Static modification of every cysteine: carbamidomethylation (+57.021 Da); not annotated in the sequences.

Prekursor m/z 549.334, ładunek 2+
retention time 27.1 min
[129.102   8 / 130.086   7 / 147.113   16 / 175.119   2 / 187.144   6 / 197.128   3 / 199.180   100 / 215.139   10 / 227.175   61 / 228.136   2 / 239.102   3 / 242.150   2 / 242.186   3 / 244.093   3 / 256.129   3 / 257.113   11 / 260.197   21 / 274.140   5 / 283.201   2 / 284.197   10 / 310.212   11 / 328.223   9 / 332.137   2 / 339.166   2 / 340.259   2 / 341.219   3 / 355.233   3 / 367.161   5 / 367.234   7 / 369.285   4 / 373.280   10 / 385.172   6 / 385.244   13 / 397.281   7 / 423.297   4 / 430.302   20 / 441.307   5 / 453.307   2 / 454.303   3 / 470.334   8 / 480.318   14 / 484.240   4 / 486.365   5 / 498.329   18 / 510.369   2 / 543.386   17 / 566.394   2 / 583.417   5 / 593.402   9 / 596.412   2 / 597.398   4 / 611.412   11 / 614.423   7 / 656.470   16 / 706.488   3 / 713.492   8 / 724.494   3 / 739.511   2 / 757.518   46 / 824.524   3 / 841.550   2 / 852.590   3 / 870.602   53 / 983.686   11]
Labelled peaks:
147.113 → y1 +K
260.197 → y2 +L
373.280 → y3 +L
486.365 → y4 +L
614.423 → y5 +Q
713.492 → y6 +V
841.550 → y7 +Q
257.113 → b2 +[+27.9949]-LD
385.172 → b3 +Q
484.240 → b4 +V
129.102 → y1-H2O
130.086 → y1-NH3
242.186 → y2-H2O
597.398 → y5-NH3
824.524 → y7-NH3
239.102 → b2-H2O
367.161 → b3-H2O
Sequence: [+27.9949]-LDQVQLLLK - good, 85%
PTMs: formylation on the N-terminus
Formula: C50H88N12O15
Bond coverage: 7 of 8
Order taken from the database: L1-D2

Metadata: Origin (species): Arabidopsis thaliana. Sample conditions: material: anthers; time: flower stage 12-15; extract: immunoprecipitate. Digestion: trypsin. The measurements used LTQ as the mass spectrometer and HCD for fragmentation.